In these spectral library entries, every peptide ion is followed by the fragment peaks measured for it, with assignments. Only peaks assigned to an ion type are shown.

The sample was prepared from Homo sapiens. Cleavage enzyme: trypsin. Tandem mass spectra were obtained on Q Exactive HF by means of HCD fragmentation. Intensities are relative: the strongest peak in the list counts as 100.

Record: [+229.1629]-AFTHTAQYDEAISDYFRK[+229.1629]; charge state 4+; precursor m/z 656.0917
    (110.072, 100) "imm H"
    (120.081, 9) "imm F"
    (136.076, 21) "imm Y"
    (230.170, 52) "tag ion"
    (245.077, 11) "int. DE"
    (301.207, 17) "b(1)"
    (316.114, 8) "int. DEA"
    (343.695, 18) "b(4)++"
    (376.276, 25) "y(1)"
    (385.214, 35) "b(5)-H2O++"
    (394.219, 18) "b(5)++"
    (420.732, 10) "b(6)-H2O++"
    (421.758, 27) "y(4)++"
    (448.276, 28) "b(2)"
    (484.762, 8) "b(7)-H2O++"
    (521.329, 11) "a(3)"
    (531.313, 16) "b(3)-H2O"
    (549.324, 56) "b(3)"
    (614.848, 10) "y(8)++"
    (679.369, 14) "y(9)++"
    (686.383, 12) "b(4)"
    (736.883, 7) "y(10)++"
    (818.414, 9) "y(11)++"
    (1027.541, 8) "y(6)-NH3"
    (1044.568, 11) "y(6)"
    (1157.654, 8) "y(7)"
Confidence: 99%